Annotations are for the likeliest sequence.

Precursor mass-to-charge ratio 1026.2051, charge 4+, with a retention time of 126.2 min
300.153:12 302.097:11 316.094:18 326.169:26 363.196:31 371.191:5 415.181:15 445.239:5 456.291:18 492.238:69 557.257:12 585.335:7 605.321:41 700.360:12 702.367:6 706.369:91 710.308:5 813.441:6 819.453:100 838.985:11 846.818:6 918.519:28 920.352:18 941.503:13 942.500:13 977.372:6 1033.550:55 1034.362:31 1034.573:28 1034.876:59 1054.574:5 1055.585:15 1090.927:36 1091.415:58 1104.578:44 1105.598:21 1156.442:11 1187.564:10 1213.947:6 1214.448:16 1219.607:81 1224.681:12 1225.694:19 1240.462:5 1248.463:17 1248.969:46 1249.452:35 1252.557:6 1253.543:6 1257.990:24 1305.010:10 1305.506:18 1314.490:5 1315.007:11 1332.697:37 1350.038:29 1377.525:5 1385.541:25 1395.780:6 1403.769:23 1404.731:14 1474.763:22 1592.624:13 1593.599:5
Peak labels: 819.453 (y7); 706.369 (y6); 1219.607 (y11); 492.238 (y4); 1034.876 (b16²⁺); 1091.415 (b17²⁺); 1033.550 (y9); 1248.969 (b20-H2O²⁺); 1104.578 (y10); 605.321 (y5); 1332.697 (y12); 1249.452 (b20-NH3²⁺); 363.196 (y3); 1350.038 (b22²⁺); 918.519 (y8); 1385.541 (b23²⁺); 1474.763 (y14); 1305.506 (b21-H2O²⁺); 1214.448 (b19²⁺); 415.181 (int(LDAD)); 1592.624 (b27²⁺); 300.153 (int(ALD)); 302.097 (int(DAD)); 838.985 (b20³⁺); 977.372 (b15²⁺); 702.367 (y13²⁺); 371.191 (int(AALD)); 1314.490 (b21²⁺); 710.308 (b6)
Proposed peptides:
  DDTQIHTHMC(cam)YC(cam)EFN(deam)DIMDSIAALDADVITIETSR, 0.80
  DDTQ(deam)IHTHMC(cam)YC(cam)EFNDIMDSIAALDADVITIETSR, 0.10
Source protein: 5-methyltetrahydropteroyltriglutamate--homocysteine methyltransferase (metE, Q8X8L5)
Neutral mass: 4100.791 Da

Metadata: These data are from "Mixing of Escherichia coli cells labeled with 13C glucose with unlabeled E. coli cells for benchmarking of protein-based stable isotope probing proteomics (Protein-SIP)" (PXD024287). The sample comes from Escherichia coli. Benchmark for protein-based stable isotope probing (Protein-SIP) algorithms. Escherichia coli was grown to near-complete labeling on M9 glucose in which 1% or 10% of the glucose was single-carbon (13C2) or fully labeled (13C1-6) 13C glucose, in triplicate cultures. Labeled cells were then mixed with unlabeled cells at fixed ratios (50% to 99% unlabeled) to test quantification of partial labeling. SDT lysis at 95 °C, FASP tryptic digestion; 400 ng peptides on a C18 precolumn and 50 cm PepMap C18 EASY-Spray column, 140 min gradient, Q Exactive Plus, MS1 resolution 70,000. Sample conditions: strain: K-12; material: cell pellet; medium: M9 minimal medium with glucose. Peptides were produced with trypsin as the protease. Spectra from Q Exactive Plus, fragmentation method HCD.